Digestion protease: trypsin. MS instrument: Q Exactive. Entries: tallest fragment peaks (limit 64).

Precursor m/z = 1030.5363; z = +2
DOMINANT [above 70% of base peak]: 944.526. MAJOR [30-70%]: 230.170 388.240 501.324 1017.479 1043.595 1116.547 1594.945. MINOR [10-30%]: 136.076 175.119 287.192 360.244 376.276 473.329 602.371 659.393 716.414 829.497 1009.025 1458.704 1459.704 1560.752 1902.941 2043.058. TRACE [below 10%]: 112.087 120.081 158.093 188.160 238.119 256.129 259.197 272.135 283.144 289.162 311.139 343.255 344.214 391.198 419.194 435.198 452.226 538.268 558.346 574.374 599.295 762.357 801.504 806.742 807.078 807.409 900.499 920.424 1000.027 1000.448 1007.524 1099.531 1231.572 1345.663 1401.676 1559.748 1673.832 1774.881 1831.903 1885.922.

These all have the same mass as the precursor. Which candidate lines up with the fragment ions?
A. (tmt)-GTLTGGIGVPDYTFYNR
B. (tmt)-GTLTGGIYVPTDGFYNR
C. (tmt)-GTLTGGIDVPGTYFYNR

C, that is, (tmt)-GTLTGGIDVPGTYFYNR. Matches among the b and y ions: 16 for A, 16 for B and 21 for C.

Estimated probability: 99%
Interpreted peaks: 112.087: imm(R-NH3), 120.081: imm(F), 136.076: imm(Y), 158.093: y1-NH3, 175.119: y1, 230.170: whole tag, 238.119: int(PGT-H2O), 256.129: int(PGT), 259.197: a1, 272.135: y2-NH3, 283.144: int(YF-CO), 287.192: b1, 289.162: y2, 311.139: int(YF), 360.244: a2, 388.240: b2, 419.194: int(PGTY), 435.198: y3-NH3, 452.226: y3, 473.329: a3, 501.324: b3, 574.374: a4, 599.295: y4, 602.371: b4, 659.393: b5, 716.414: b6, 762.357: y5, 801.504: a7, 829.497: b7, 920.424: y7, 944.526: b8, 1000.448: y8-NH3, 1017.479: y8, 1043.595: b9, 1099.531: y9-NH3, 1116.547: y9, 1231.572: y10, 1401.676: y12, 1458.704: y13, 1559.748: y14